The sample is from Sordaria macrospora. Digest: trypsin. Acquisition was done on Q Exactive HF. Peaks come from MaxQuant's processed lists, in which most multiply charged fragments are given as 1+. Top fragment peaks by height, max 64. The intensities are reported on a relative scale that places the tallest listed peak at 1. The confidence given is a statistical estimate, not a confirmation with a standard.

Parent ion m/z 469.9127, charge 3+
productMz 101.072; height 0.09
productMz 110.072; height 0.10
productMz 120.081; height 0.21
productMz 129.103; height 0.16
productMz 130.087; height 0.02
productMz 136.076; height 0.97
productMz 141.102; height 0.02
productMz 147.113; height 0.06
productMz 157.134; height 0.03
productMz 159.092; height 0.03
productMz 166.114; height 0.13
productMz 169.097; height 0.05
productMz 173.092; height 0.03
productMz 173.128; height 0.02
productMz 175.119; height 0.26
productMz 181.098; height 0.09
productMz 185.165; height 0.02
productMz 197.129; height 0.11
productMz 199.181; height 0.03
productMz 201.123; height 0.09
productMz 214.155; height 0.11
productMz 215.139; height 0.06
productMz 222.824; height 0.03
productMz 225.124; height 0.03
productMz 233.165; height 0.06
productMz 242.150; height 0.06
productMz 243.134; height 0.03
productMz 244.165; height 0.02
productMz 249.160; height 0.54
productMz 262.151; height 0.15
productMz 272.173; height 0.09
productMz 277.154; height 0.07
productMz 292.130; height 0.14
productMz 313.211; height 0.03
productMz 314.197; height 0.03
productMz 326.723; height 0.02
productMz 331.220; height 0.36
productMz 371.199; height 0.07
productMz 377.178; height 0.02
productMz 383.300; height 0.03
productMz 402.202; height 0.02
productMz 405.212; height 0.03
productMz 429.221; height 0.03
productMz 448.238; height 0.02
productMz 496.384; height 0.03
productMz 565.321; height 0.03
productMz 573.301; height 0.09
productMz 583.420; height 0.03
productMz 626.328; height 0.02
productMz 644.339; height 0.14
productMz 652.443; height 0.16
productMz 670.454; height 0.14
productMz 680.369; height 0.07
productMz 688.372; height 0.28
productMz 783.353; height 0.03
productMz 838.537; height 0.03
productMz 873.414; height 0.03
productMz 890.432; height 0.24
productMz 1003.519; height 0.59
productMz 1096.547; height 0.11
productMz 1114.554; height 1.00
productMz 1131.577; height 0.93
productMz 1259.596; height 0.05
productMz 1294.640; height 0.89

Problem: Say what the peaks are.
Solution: {"y1": 175.119, "y2": 331.220, "y2++": 166.114, "y5": 688.372, "y6++": 402.202, "y7": 890.432, "y8": 1003.519, "y9": 1131.577, "y10": 1294.640, "b2": 277.154, "b3": 405.212, "y2-H2O": 313.211, "y2-NH3": 314.197, "y3-NH3": 429.221, "y7-NH3": 873.414, "y9-NH3": 1114.554, "a2": 249.160, "LS-CO internal": 173.128, "LS internal": 201.123, "QL-CO internal": 214.155, "EL-CO internal": 215.139, "EL-H2O internal": 225.124, "QL internal": 242.150, "EL internal": 243.134, "YQ internal": 292.130, "immonium Q": 101.072, "immonium Y": 136.076}

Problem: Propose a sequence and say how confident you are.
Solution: LYQLSDELDRR 99%